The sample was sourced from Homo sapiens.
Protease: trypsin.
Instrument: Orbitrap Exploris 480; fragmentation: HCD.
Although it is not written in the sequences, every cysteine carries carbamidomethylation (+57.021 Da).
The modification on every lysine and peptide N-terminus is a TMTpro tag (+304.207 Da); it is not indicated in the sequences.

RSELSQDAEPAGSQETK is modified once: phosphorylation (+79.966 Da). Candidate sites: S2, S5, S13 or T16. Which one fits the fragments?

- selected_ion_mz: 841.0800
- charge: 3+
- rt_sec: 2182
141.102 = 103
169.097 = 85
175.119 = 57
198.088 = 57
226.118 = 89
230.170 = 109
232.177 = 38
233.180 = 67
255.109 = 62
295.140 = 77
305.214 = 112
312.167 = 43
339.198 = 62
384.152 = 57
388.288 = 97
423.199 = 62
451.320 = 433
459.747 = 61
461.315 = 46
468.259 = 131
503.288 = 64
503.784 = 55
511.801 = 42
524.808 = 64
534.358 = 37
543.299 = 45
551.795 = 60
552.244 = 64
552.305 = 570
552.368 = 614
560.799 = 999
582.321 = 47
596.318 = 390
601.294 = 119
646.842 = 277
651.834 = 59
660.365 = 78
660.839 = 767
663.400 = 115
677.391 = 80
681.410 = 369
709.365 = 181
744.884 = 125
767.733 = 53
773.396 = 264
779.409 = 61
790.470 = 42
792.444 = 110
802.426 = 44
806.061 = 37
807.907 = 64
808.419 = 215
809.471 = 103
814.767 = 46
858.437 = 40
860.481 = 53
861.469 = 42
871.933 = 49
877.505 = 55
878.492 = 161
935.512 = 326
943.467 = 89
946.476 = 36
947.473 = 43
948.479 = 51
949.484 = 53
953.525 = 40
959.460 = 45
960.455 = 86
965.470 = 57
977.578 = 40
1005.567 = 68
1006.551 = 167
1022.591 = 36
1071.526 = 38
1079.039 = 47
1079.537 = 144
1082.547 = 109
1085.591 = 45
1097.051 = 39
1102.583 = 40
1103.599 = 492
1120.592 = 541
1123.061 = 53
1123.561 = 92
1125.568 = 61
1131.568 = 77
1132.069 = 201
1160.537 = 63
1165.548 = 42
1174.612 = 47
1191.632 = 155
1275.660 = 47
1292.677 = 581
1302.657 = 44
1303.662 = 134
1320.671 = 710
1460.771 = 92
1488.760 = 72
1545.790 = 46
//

The modification is on S13: RSELSQDAEPAGS[Phospho]QETK. Agreement with y2 at 552.368, y3 at 681.410 and y4 at 809.471 is found for S13 but not for T16. The evidence from b7^2+ at 560.799, b9^2+ at 660.839 and b9 at 1320.671 fits S13 and not S5. Localization to S13 is in line with b7^2+ at 560.799, b9^2+ at 660.839 and b9 at 1320.671; localization to S2 is not.

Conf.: 90%
Peaks accounted for: 141.102 = internal PA-CO; 169.097 = internal PA; 226.118 = internal PAG; 305.214 = tag ion; 339.198 = b3^2+; 451.320 = y1; 461.315 = b1; 468.259 = y6-H3PO4^2+; 503.288 = b6^2+; 503.784 = y7-H3PO4^2+; 534.358 = y2-H2O; 551.795 = b7-H2O^2+; 552.305 = y8-H3PO4^2+; 552.368 = y2; 560.799 = b7^2+; 596.318 = b8^2+; 601.294 = y8^2+; 651.834 = b9-H2O^2+; 660.365 = b3-NH3; 660.839 = b9^2+; 663.400 = y3-H2O; 677.391 = b3; 681.410 = y3; 709.365 = b10^2+; 744.884 = b11^2+; 773.396 = b12^2+; 790.470 = b4; 792.444 = y4-NH3; 807.907 = b13-H3PO4^2+; 808.419 = p-H3PO4^3+; 809.471 = y4; 860.481 = b5-NH3; 871.933 = b14-H3PO4^2+; 877.505 = b5; 878.492 = y5-H3PO4; 935.512 = y6-H3PO4; 1005.567 = b6; 1006.551 = y7-H3PO4; 1102.583 = b7-H2O; 1103.599 = y8-H3PO4; 1120.592 = b7; 1174.612 = b8-NH3; 1191.632 = b8; 1292.677 = a9; 1302.657 = b9-H2O; 1320.671 = b9; 1460.771 = a11; 1488.760 = b11; 1545.790 = b12